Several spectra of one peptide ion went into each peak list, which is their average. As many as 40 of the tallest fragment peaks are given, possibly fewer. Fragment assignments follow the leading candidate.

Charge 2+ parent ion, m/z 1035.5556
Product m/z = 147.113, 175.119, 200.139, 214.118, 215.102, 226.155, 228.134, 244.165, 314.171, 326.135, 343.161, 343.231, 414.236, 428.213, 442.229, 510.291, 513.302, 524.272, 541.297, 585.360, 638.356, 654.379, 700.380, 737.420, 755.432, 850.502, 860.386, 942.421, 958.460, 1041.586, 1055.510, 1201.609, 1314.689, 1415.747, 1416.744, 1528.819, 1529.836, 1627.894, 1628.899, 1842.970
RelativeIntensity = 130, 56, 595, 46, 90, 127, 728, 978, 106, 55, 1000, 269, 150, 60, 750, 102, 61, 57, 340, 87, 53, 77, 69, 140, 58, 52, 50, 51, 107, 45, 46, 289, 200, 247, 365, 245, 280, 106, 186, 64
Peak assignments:
y1	147.113
y2	244.165
y3	343.231
y5	585.360
y6	700.380
y9	1041.586
y10	1201.609
y11	1314.689
y12	1415.747
y13	1528.819
y14	1627.894
y2-H2O	226.155
b3-H2O	326.135
b5-H2O	524.272
internal-DVV	314.171
y12 iso1	1416.744
y13 iso1	1529.836
y14 iso1	1628.899
Top hit: N[Deamidated]IDVVLTIC[Carbamidomethyl]DLLDEIVPK
Assignment confidence: near certain, 99%
PTMs: deamidation on N1 and carbamidomethylation on C9
Share of listed intensity explained: 45%
Bond coverage: 11 of 17
Source protein: dTDP-glucose 4,6-dehydratase 1 (rfbB, P37759)
Protein positions: 266-283
Protein's organism: Escherichia coli

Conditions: The sample was prepared from Escherichia coli. Which fragmentation method? HCD.